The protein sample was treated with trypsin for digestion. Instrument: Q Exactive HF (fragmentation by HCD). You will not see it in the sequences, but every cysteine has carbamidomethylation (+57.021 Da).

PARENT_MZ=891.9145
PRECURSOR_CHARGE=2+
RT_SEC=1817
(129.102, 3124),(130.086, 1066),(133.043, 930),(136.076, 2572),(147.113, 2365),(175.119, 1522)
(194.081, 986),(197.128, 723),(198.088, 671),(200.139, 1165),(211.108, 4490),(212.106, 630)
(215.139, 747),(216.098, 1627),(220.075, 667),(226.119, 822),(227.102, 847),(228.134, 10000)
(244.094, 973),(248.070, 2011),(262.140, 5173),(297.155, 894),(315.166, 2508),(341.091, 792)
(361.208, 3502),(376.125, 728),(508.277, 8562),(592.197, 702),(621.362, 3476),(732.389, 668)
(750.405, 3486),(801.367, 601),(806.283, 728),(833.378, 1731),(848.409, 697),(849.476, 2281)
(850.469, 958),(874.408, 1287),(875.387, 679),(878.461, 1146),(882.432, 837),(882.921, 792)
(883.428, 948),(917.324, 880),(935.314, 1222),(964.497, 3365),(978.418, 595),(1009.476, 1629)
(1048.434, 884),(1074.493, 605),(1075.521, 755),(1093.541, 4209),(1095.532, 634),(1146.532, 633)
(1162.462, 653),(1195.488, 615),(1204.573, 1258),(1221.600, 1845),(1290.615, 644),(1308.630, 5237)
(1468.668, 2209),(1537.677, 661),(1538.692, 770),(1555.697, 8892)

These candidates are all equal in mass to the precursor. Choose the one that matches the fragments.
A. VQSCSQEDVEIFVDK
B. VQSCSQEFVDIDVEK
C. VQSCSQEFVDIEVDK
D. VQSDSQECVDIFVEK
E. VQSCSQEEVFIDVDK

A
The counts of b and y ions that match are 16 for A, 9 for B, 11 for C, 7 for D and 11 for E.

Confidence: 99%
Marked peaks:
* 129.10 = y(1)-H2O
* 130.09 = y(1)-NH3
* 133.04 = imm C(cam)
* 147.11 = y(1)
* 198.09 = internal QS-H2O
* 200.14 = a(2)
* 211.11 = b(2)-NH3
* 216.10 = internal QS
* 220.08 = internal SC-CO
* 228.13 = b(2)
* 248.07 = internal SC
* 262.14 = y(2)
* 297.16 = b(3)-H2O
* 315.17 = b(3)
* 361.21 = y(3)
* 508.28 = y(4)
* 621.36 = y(5)
* 732.39 = y(6)-H2O
* 750.41 = y(6)
* 833.38 = y(14)-H2O++
* 849.48 = y(7)
* 917.32 = b(8)-NH3
* 964.50 = y(8)
* 1075.52 = y(9)-H2O
* 1093.54 = y(9)
* 1162.46 = b(10)
* 1204.57 = y(10)-NH3
* 1221.60 = y(10)
* 1290.62 = y(11)-H2O
* 1308.63 = y(11)
* 1468.67 = y(12)
* 1537.68 = y(13)-H2O
* 1538.69 = y(13)-H2O 13C
* 1555.70 = y(13)